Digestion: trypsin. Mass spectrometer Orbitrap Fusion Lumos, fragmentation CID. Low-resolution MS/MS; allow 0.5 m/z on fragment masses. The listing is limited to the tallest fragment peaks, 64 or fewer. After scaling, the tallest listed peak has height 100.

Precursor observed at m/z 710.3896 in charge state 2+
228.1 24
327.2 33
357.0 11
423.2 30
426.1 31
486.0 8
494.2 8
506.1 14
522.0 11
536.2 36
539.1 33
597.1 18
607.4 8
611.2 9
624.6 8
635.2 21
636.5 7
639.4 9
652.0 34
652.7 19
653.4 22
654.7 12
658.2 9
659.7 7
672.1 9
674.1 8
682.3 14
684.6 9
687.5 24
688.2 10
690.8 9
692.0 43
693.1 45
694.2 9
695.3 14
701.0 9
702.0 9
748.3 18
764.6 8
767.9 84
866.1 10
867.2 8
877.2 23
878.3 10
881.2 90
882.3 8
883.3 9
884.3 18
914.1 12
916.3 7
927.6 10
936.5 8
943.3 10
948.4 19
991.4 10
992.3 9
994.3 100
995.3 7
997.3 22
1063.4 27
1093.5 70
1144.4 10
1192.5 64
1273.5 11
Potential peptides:
#1 NLEDAELVIYLK - very strong, 99%
Modifications: none | Chemical formula: C65H106N14O21 | Monoisotopic mass: 1418.7657 Da | Precursor error: -0.7 ppm | Matched intensity: 25% | Precursor neutral mass: 1418.765 Da | Order not shown by the fragments: A5-E6, Y10-L11
Peaks accounted for:
y3+ +YLK: 423.2
y4+ +I: 536.2
y5+ +V: 635.2
y6+ +L: 748.3
y8+ +AE: 948.4
y9+ +D: 1063.4
y10+ +E: 1192.5
y11++ +L: 653.4
b2+ +NL: 228.1
b3+ +E: 357.0
b6+ +DAE: 672.1
b8+ +LV: 884.3
b9+ +I: 997.3
b11+ +YL: 1273.5